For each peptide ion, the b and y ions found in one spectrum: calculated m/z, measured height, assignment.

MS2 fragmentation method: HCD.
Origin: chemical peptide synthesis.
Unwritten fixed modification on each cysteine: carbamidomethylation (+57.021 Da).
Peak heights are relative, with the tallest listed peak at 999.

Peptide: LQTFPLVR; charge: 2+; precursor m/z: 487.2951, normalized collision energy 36
{175.119, 237} (y(1))
{242.150, 259} (b(2))
{242.666, 130} (y(4)++)
{274.187, 49} (y(2))
{316.200, 11} (y(5)++)
{343.198, 46} (b(3))
{387.271, 55} (y(3))
{484.324, 652} (y(4))
{631.393, 270} (y(5))
{732.440, 999} (y(6))
{860.499, 73} (y(7))

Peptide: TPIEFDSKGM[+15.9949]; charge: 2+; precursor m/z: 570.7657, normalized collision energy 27
{166.053, 109} (y(1))
{199.108, 297} (b(2))
{223.075, 111} (y(2))
{277.118, 4} (y(5)++)
{312.192, 233} (b(3))
{350.652, 8} (y(6)++)
{351.170, 59} (y(3))
{415.173, 6} (y(7)++)
{438.202, 213} (y(4))
{441.234, 291} (b(4))
{459.732, 6} (b(8)++)
{471.715, 88} (y(8)++)
{488.243, 64} (b(9)++)
{520.242, 999} (y(9)++)
{553.229, 249} (y(5))
{588.303, 53} (b(5))
{700.297, 563} (y(6))
{703.330, 72} (b(6))
{790.362, 18} (b(7))
{829.340, 581} (y(7))
{918.457, 31} (b(8))
{942.424, 301} (y(8))
{975.478, 28} (b(9))
{1039.476, 27} (y(9))

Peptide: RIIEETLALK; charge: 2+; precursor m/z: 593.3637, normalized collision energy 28
{147.113, 367} (y(1))
{260.197, 317} (y(2))
{331.234, 147} (y(3))
{371.708, 69} (b(6)++)
{383.277, 17} (b(3))
{428.250, 122} (b(7)++)
{444.318, 17} (y(4))
{463.769, 131} (b(8)++)
{512.319, 44} (b(4))
{520.311, 15} (b(9)++)
{545.366, 48} (y(5))
{641.362, 90} (b(5))
{674.408, 34} (y(6))
{742.409, 234} (b(6))
{803.451, 19} (y(7))
{855.493, 334} (b(7))
{916.535, 19} (y(8))
{926.531, 999} (b(8))
{1029.619, 42} (y(9))
{1039.615, 535} (b(9))

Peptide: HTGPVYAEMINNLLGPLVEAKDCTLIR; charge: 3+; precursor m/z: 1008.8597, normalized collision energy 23
{175.119, 291} (y(1))
{239.114, 894} (b(2))
{288.203, 120} (y(2))
{492.257, 114} (b(5))
{602.821, 95} (y(10)++)
{655.320, 169} (b(6))
{662.365, 214} (y(5))
{664.309, 601} (b(12)++)
{707.890, 672} (y(12)++)
{720.851, 666} (b(13)++)
{736.401, 999} (y(13)++)
{777.392, 385} (y(6))
{777.393, 385} (b(14)++)
{792.943, 305} (y(14)++)
{854.430, 143} (b(16)++)
{906.506, 161} (y(16)++)
{960.506, 228} (b(18)++)
{976.524, 328} (y(8))
{1099.524, 190} (b(10))
{1105.567, 350} (y(9))
{1185.630, 172} (y(21)++)
{1204.635, 209} (y(10))
{1393.733, 783} (y(25)++)
{1414.772, 274} (y(12))
{1471.794, 326} (y(13))

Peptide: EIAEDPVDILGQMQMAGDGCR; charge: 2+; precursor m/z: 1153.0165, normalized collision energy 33
{175.119, 113} (y(1))
{243.134, 211} (b(2))
{314.171, 97} (b(3))
{335.150, 27} (y(2))
{392.171, 627} (y(3))
{443.214, 32} (b(4))
{507.198, 25} (y(4))
{558.241, 151} (b(5))
{564.219, 313} (y(5))
{635.257, 268} (y(6))
{754.362, 42} (b(7))
{766.297, 266} (y(7))
{869.389, 96} (b(8))
{874.400, 79} (y(16)++)
{894.356, 265} (y(8))
{982.473, 144} (b(9))
{1025.396, 323} (y(9))
{1152.578, 433} (b(11))
{1210.476, 999} (y(11))
{1323.560, 616} (y(12))
{1436.644, 112} (y(13))
{1551.671, 193} (y(14))
{1747.792, 104} (y(16))

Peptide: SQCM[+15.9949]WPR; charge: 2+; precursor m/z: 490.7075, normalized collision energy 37
{175.119, 465} (y(1))
{216.098, 431} (b(2))
{272.172, 999} (y(2))
{303.147, 17} (y(4)++)
{376.129, 97} (b(3))
{383.162, 21} (y(5)++)
{458.251, 563} (y(3))
{605.286, 242} (y(4))
{765.317, 437} (y(5))

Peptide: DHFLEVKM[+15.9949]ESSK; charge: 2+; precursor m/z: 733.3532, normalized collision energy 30
{147.113, 77} (y(1))
{234.145, 48} (y(2))
{253.093, 999} (b(2))
{321.177, 80} (y(3))
{400.162, 597} (b(3))
{513.246, 180} (b(4))
{597.255, 91} (y(5))
{607.310, 71} (y(10)++)
{642.288, 221} (b(5))
{660.300, 37} (b(11)++)
{675.840, 320} (y(11)++)
{725.350, 159} (y(6))
{741.357, 133} (b(6))
{824.418, 141} (y(7))
{953.461, 269} (y(8))
{1066.545, 318} (y(9))
{1213.613, 386} (y(10))

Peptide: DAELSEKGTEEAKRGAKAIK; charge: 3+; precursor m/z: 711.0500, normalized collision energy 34
{147.113, 764} (y(1))
{187.071, 762} (b(2))
{260.197, 218} (y(2))
{316.114, 999} (b(3))
{331.234, 194} (y(3))
{429.198, 155} (b(4))
{471.814, 76} (y(9)++)
{516.230, 116} (b(5))
{651.380, 69} (y(12)++)
{679.891, 444} (y(13)++)
{743.939, 370} (y(14)++)
{808.460, 200} (y(15)++)
{851.976, 680} (y(16)++)
{908.518, 258} (y(17)++)
{1071.663, 82} (y(10))

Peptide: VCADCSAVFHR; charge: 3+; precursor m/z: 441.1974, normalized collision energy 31
{175.119, 510} (y(1))
{260.106, 184} (b(2))
{279.661, 95} (y(4)++)
{312.178, 323} (y(2))
{438.711, 205} (y(7)++)
{459.246, 999} (y(3))
{496.224, 154} (y(8)++)
{531.743, 284} (y(9)++)
{558.315, 662} (y(4))
{611.758, 215} (y(10)++)
{629.352, 430} (y(5))
{716.384, 462} (y(6))
{876.414, 219} (y(7))
{991.441, 219} (y(8))

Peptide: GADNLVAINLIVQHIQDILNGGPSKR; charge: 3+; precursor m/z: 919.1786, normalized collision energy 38
{129.066, 309} (b(2))
{175.119, 717} (y(1))
{244.093, 452} (b(3))
{303.214, 99} (y(2))
{358.136, 620} (b(4))
{390.246, 42} (y(3))
{471.220, 999} (b(5))
{471.280, 54} (y(9)++)
{487.299, 244} (y(4))
{544.320, 180} (y(5))
{570.288, 145} (b(6))
{601.342, 859} (y(6))
{641.325, 131} (b(7))
{715.385, 457} (y(7))
{717.894, 319} (y(13)++)
{781.924, 107} (y(14)++)
{828.469, 457} (y(8))
{831.458, 274} (y(15)++)
{888.000, 194} (y(16)++)
{941.553, 641} (y(9))
{944.542, 75} (y(17)++)
{1001.563, 190} (y(18)++)
{1056.580, 368} (y(10))
{1058.105, 155} (y(19)++)
{1093.624, 269} (y(20)++)
{1094.620, 662} (b(11))
{1143.158, 133} (y(21)++)
{1184.638, 770} (y(11))
{1297.722, 523} (y(12))
{1434.781, 547} (y(13))
{1562.840, 380} (y(14))
{1661.908, 350} (y(15))
{1774.992, 75} (y(16))

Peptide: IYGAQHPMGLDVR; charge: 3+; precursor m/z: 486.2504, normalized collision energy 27
{175.119, 48} (y(1))
{274.187, 722} (y(2))
{277.155, 99} (b(2))
{334.176, 14} (b(3))
{389.214, 9} (y(3))
{462.740, 115} (y(8)++)
{526.769, 25} (y(9)++)
{559.320, 41} (y(5))
{562.287, 35} (y(10)++)
{590.798, 999} (y(11)++)
{670.331, 14} (b(6))
{672.330, 733} (y(12)++)
{690.360, 30} (y(6))
{787.413, 579} (y(7))
{924.472, 81} (y(8))
{955.445, 9} (b(9))
{1052.531, 7} (y(9))

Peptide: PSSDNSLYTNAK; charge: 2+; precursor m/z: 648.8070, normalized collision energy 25
{147.113, 557} (y(1))
{185.092, 821} (b(2))
{218.150, 281} (y(2))
{272.124, 183} (b(3))
{332.193, 260} (y(3))
{387.151, 631} (b(4))
{433.241, 594} (y(4))
{501.194, 183} (b(5))
{556.765, 152} (y(10)++)
{596.304, 734} (y(5))
{600.281, 135} (y(11)++)
{701.310, 168} (b(7))
{709.388, 356} (y(6))
{796.420, 368} (y(7))
{864.373, 156} (b(8))
{910.463, 504} (y(8))
{1025.490, 294} (y(9))
{1112.522, 999} (y(10))
{1199.554, 633} (y(11))